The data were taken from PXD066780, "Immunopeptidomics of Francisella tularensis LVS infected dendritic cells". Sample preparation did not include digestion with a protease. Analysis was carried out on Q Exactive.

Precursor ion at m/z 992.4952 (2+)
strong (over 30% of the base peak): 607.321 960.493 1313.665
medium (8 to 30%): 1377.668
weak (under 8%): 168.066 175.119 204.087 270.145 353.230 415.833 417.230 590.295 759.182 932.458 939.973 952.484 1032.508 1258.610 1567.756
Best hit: IM[Oxidation]RPFYQGPVGDPATYR (0.90)
Formula: C90H134N24O25S
Precursor mass error: +4.3 ppm
Bond coverage: 4 of 16
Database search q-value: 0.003
Protein match: Matrix metalloproteinase-25 (Mmp25, Q3U435)
Location: 304-320
Precursor neutral mass: 1982.976 Da
Peaks accounted for: y1 at 175.12 | internal PAT at 270.15 | b3-CH4SO at 353.23 | b3 at 417.23 | y5-NH3 at 590.30 | y5 at 607.32 | b7 at 952.48 | prec-CH4SO++ at 960.49 | y10 at 1032.51 | b12-CH4SO at 1313.67 | b12 at 1377.67 | y14 at 1567.76